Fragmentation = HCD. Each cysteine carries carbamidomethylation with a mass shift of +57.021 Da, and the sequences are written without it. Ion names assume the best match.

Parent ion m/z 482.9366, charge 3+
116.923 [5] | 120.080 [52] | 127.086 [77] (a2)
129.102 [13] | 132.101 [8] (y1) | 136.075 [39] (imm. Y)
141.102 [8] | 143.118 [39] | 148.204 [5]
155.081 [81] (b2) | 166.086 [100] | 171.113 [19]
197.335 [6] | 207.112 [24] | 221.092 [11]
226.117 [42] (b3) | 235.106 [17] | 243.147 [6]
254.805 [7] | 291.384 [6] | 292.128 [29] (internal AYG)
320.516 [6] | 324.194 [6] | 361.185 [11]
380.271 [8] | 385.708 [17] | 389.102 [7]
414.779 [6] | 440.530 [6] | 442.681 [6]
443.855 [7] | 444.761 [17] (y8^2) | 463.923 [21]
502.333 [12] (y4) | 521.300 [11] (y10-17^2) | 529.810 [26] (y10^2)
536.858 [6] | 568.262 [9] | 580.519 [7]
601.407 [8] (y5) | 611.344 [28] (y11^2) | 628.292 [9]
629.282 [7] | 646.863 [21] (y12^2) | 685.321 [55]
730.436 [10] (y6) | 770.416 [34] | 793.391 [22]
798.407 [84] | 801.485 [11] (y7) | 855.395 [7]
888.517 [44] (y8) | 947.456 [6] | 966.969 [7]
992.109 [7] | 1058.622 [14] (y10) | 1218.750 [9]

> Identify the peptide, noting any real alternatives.
GPAYGLSAEVKNKL - 0.99

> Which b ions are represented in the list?
b2 and b3.

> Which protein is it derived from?
Calponin-1 (CNN1, P51911), residues 9 to 22.

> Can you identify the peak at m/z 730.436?
m/z 730.436 represents y6, namely the last 6 residues (EVKNKL), charge 1+.